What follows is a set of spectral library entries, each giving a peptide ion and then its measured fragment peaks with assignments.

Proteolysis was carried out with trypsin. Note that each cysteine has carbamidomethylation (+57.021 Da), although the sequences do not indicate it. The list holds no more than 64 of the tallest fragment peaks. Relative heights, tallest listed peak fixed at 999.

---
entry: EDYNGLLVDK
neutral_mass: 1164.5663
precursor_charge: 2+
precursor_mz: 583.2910
mz: [84.045, 84.082, 86.097, 88.040, 91.055, 102.056, 110.072, 129.103, 130.087, 136.076, 147.113, 157.061, 159.113, 166.050, 181.061, 185.165, 198.087, 199.072, 209.056, 216.098, 226.083, 226.119, 227.067, 227.177, 233.092, 244.093, 244.129, 250.119, 258.145, 262.140, 279.097, 284.198, 286.140, 336.119, 344.124, 361.152, 361.208, 371.230, 389.148, 399.225, 403.197, 441.140, 458.170, 461.749, 470.297, 474.293, 498.164, 498.292, 516.171, 544.167, 561.194, 562.282, 587.380, 611.247, 612.240, 629.260, 644.400, 657.255, 674.273, 713.419, 741.412, 742.401, 759.426, 922.489]
intensity: [265, 93, 127, 26, 31, 79, 59, 100, 108, 999, 196, 31, 16, 35, 93, 34, 36, 90, 97, 39, 330, 29, 50, 15, 29, 205, 17, 49, 34, 435, 17, 16, 62, 44, 119, 42, 284, 35, 65, 80, 14, 110, 27, 16, 34, 234, 14, 53, 32, 86, 58, 15, 86, 49, 26, 41, 196, 35, 37, 16, 29, 31, 544, 136]
label: ["imm E-H2O", "imm K-NH3", "imm L/I", "imm D", null, "a1", null, "y1-H2O", "y1-NH3", "imm Y", "y1", null, null, null, null, null, null, null, null, null, null, null, "b2-H2O", "internal-LL", null, null, "y2-H2O", null, null, "y2", "internal-DY", "internal-GLL", null, null, null, null, "y3", null, null, null, null, null, null, null, null, "y4", null, null, null, null, "b5-H2O", null, "y5", null, null, null, "y6", null, "b6-H2O", null, "y7-NH3", null, null, null]
P(correct): 99%